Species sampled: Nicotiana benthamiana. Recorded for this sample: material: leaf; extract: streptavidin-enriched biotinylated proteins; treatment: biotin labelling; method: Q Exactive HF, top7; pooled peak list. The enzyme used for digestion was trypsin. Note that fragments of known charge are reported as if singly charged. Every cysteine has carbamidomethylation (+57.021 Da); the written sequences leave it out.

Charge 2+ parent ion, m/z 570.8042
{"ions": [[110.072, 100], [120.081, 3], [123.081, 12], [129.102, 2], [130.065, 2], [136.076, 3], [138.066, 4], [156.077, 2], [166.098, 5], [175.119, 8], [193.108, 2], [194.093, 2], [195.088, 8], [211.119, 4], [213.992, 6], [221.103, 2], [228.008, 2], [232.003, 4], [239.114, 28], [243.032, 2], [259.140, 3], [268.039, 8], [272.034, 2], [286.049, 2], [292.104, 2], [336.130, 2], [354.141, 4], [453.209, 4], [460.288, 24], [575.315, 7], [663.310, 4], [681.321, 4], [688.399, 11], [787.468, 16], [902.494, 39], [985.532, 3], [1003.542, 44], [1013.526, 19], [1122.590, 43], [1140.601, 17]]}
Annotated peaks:
y1	175.12
y4	460.29
y5	575.32
y6	688.40
y7	787.47
y8	902.49
y9	1003.54
b2	239.11
b3	354.14
b4	453.21
b6	681.32
y2-NH3	259.14
y9-H2O	985.53
b2-H2O	221.10
b3-H2O	336.13
b6-H2O	663.31
a2	211.12
precursor	1140.60
Imm-H	110.07
Best hit: HTDVLDAITR
Chance of being right: 99%
PTMs: none
Molecular formula: C48H81N15O17
Theoretical neutral mass: 1139.5935 Da
Precursor error: +0.3 ppm
Share of listed intensity explained: 71%
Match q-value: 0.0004
Measured neutral mass: 1139.594 Da
Order taken from the database: A7-T9